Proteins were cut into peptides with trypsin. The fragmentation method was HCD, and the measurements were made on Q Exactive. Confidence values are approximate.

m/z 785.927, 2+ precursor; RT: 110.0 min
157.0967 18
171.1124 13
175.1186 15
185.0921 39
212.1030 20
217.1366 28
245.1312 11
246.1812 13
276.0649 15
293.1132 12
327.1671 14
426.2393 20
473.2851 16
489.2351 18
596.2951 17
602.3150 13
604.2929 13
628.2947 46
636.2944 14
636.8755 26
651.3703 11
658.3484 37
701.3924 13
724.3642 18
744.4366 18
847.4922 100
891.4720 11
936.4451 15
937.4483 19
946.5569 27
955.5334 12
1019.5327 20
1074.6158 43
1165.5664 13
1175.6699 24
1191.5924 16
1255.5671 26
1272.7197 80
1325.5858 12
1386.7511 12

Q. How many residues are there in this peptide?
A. 15 amino acid residues.

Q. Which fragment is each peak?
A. a2 at 157.0967 | internal AV at 171.1124 | b2 at 185.0921 | internal PN at 212.1030 | y2 at 246.1812 | internal YE at 293.1132 | internal PTGA at 327.1671 | internal PVYE at 489.2351 | internal PVYEI at 602.3150 | y5 at 651.3703 | b8 at 724.3642 | y7 at 847.4922 | y8 at 946.5569 | y10 at 1074.6158 | y11 at 1175.6699 | y12 at 1272.7197 | y13 at 1386.7511

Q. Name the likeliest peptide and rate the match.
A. SPNPTGAVPVYEIVK
Probability correct: 0.99
Close rivals: none close